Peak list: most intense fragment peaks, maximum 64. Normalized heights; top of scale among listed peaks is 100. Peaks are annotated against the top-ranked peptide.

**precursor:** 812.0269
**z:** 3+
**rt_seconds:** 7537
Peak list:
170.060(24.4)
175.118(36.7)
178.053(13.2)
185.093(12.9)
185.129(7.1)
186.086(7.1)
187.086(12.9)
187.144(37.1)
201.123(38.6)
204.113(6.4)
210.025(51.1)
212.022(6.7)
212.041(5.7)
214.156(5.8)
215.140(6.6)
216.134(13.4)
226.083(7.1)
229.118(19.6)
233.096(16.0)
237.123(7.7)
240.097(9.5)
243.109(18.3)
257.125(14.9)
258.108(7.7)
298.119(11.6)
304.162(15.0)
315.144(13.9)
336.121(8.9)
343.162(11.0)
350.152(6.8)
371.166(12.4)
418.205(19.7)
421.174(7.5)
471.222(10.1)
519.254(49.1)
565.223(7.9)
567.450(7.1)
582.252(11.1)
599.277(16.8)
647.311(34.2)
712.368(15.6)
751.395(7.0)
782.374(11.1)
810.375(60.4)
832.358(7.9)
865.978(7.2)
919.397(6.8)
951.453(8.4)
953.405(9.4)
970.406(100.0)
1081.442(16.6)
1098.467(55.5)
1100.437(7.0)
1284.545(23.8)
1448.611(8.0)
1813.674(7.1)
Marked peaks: 175.118 is y1, 201.123 is a2, 229.118 is b2, 243.109 is int NQ, 257.125 is int QQ, 304.162 is y2, 315.144 is int WQ, 343.162 is b3, 350.152 is int YW, 371.166 is int NQQ, 418.205 is y3, 471.222 is b4, 519.254 is y4, 582.252 is b5-NH3, 599.277 is b5, 647.311 is y5, 712.368 is b6, 782.374 is b7-NH3, 810.375 is y6, 970.406 is y7, 1081.442 is y8-NH3, 1098.467 is y8, 1284.545 is y9
Possible peptides:
- DLNQQLSSTYWQC[Carbamidomethyl]YQTNER, 99%
PTMs: carbamidomethylation on C13
Formula: C103H152N30O37S
Precursor mass error: -2.7 ppm
Share of listed intensity explained: 62%
Cleavages seen: 14 of 18
Neutral mass: 2433.059 Da
Residues whose order the peaks leave open: D1-L2, S7-Y10

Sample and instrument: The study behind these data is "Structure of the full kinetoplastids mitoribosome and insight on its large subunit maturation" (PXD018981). Species listed for the study: Leishmania tarentolae and Trypanosoma cruzi cruzi. Peptides were generated by digestion with trypsin. Instrument: Q Exactive (fragmentation by HCD).